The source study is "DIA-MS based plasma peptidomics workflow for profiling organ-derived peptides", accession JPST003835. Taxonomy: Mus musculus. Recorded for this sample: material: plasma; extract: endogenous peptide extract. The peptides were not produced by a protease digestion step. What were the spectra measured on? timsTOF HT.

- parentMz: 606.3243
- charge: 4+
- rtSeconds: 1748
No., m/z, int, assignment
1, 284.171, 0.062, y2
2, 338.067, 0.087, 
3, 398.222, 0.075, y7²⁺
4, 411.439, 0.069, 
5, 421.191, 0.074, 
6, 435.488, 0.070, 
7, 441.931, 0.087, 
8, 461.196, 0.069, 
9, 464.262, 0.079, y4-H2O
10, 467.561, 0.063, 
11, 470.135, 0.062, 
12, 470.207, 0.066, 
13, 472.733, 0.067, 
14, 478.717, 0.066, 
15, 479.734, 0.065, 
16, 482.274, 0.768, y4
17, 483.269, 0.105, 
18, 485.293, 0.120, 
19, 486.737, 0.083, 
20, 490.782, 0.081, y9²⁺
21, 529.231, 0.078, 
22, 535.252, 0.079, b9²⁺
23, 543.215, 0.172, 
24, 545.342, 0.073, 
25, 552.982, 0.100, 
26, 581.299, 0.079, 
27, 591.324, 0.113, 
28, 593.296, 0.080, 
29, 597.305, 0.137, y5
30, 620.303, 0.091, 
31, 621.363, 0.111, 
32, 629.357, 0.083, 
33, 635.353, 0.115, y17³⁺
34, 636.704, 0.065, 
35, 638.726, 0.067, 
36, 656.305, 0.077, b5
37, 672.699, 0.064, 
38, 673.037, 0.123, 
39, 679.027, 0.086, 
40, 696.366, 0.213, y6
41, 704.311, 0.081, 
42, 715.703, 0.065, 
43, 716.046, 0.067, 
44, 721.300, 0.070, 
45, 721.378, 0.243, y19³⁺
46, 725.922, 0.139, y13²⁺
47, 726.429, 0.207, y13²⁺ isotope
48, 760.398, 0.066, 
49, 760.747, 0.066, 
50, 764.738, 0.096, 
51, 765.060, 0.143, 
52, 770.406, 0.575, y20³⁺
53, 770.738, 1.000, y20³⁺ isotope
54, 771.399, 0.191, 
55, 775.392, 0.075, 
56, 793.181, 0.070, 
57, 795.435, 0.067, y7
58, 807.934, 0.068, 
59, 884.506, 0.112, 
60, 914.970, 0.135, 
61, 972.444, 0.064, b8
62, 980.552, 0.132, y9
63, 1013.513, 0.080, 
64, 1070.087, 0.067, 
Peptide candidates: {"IFEEHTQSPIFLGKVVDPTHK": "99%"}
Modified residues: none; Molecular formula: C112H172N28O32; Precursor mass error: -0.5 ppm; Matched intensity: 51%; Cleavages seen: 12 of 20; Source protein: Alpha-1-antitrypsin 1-1 (Serpina1a, P07758); Position in protein: 393-413; Organism: Mus musculus; Residues the ladder does not order: T6-S8, I10-L12, G13-K14, P18-T19, H20-K21